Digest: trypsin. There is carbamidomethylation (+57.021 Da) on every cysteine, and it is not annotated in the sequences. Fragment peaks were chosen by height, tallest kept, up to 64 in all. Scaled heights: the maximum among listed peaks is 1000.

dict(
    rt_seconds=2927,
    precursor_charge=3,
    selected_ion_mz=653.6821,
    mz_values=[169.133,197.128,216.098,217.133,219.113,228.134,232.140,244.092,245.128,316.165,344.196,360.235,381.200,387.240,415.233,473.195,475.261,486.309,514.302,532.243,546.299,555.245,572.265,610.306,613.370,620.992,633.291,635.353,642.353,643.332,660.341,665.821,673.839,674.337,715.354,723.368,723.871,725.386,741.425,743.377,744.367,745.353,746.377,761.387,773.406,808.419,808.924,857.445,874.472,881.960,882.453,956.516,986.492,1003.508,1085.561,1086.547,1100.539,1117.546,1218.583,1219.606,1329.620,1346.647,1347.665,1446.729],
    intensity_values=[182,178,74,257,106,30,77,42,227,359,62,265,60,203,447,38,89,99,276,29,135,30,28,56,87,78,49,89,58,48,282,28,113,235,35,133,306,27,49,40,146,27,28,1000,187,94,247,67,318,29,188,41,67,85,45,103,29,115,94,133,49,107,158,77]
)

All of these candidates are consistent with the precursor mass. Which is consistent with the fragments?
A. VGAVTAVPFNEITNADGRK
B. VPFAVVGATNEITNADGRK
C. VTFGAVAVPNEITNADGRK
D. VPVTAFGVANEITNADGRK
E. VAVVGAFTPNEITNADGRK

VPFAVVGATNEITNADGRK, labeled B. The b and y ion matches total 12 for A, 22 for B, 11 for C, 14 for D and 11 for E.

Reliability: 98%
Annotation: 169.133 a2, 197.128 b2, 216.098 int TN, 217.133 int PF-CO, 219.113 int FA, 228.134 int VGA, 244.092 int NE, 245.128 int PF, 316.165 int PFA, 344.196 b3, 360.235 y3, 381.200 y7++, 387.240 a4, 415.233 b4, 475.261 y4, 486.309 a5, 514.302 b5, 546.299 y5, 613.370 b6, 660.341 y6, 673.839 y13++, 723.368 y14++, 741.425 b8, 743.377 y7-H2O, 744.367 y7-NH3, 761.387 y7, 808.419 y16++, 857.445 y8-NH3, 874.472 y8, 881.960 y17++, 956.516 b10, 986.492 y9-NH3, 1003.508 y9, 1085.561 b11, 1100.539 y10-NH3, 1117.546 y10, 1346.647 y13